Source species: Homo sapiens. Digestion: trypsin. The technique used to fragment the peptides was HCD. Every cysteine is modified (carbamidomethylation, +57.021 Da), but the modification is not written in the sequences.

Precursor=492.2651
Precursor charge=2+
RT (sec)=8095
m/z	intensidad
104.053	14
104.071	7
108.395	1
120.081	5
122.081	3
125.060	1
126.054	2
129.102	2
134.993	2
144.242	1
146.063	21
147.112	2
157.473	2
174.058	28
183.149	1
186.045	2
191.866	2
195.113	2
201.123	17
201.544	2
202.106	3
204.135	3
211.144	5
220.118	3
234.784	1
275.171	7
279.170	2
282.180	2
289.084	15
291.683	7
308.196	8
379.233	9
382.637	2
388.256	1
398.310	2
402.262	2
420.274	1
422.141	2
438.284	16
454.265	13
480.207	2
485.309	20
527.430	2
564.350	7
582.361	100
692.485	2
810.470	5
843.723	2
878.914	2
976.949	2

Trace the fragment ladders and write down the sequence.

The 2+ precursor ion, m/z 492.2651, has neutral mass 982.516 Da.

y ions in order from the C-terminus, measured from water plus a proton (19.018):
y1 147.112: +128.094 = K
y2 204.135: +57.023 = G
y3 275.171: +71.036 = A
y4 388.256: +113.085 = L/I
y5 485.309: +97.053 = P
y6 582.361: +97.052 = P
y8 810.470: +228.109 = a gap (could be D + L/I, or E + V, or M + P, in either order)
Spacing between the final y ion and MH+: 173.05 = M with the terminal +42.01

The b-ion series, read from the N-terminus, with a start of 1.007 (one proton):
b1 174.058: +173.051 = M with the terminal +42.01
b2 289.084: +115.026 = D

Across the two ladders, b 289.084 to the complement of y 582.361: 113.09 = L/I

The assignment is [Acetyl]-MDIPPLAGK, and calculation gives its mass as 982.516 Da. The mass differences alone cannot distinguish L from I.

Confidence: 99%
Annotation: 147.112 is y1 | 204.135 is y2 | 275.171 is y3 | 388.256 is y4 | 485.309 is y5 | 582.361 is y6 | 291.683 is y6^2 | 810.470 is y8 | 174.058 is b1 | 289.084 is b2 | 129.102 is y1-H2O | 146.063 is a1 | 183.149 is int IP-CO | 195.113 is int PP | 211.144 is int IP | 282.180 is int PLA | 308.196 is int IPP | 379.233 is int PPLA | 104.053 is Imm-M